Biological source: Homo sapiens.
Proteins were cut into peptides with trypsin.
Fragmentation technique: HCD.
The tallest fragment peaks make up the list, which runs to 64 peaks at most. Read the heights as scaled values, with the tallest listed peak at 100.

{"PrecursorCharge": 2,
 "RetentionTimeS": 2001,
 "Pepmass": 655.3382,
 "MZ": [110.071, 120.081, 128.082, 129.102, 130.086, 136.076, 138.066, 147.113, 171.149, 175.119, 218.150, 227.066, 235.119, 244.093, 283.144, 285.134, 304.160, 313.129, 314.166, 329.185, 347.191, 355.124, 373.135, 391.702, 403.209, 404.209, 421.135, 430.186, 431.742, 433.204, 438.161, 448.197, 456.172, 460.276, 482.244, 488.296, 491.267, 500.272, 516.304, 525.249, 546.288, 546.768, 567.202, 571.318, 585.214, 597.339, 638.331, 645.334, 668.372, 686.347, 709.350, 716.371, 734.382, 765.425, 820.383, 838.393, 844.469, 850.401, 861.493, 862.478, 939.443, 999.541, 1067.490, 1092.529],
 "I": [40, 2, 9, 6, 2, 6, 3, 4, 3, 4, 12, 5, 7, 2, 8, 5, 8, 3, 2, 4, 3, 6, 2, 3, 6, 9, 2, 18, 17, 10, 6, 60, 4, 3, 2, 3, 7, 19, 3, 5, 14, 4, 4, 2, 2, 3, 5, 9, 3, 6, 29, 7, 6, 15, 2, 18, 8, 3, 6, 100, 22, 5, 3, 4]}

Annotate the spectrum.
147.113 (y1 +K) | 218.150 (y2 +A) | 347.191 (y3 +Q(deam)) | 460.276 (y4 +L) | 597.339 (y5 +H) | 668.372 (y6 +A) | 765.425 (y7 +P) | 862.478 (y8 +P) | 431.742 (y8++) | 999.541 (y9 +H) | 500.272 (y9++) | 448.197 (b3 +YFH) | 850.401 (b7) | 482.244 (b8++ +L) | 1092.529 (b9 +Q(deam)) | 546.768 (b9++) | 129.102 (y1-H2O) | 130.086 (y1-NH3) | 430.186 (b3-H2O) | 283.144 (a2) | 235.119 (internal-HP) | 285.134 (internal-FH) | 403.209 (internal-HPPA) | 645.334 (internal-PPAHLQ(deam)) | 110.071 (immonium H) | 120.081 (immonium F) | 136.076 (immonium Y)

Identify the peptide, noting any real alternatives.
YFHPPAHLQ(deam)AK
How sure: almost certain, 99%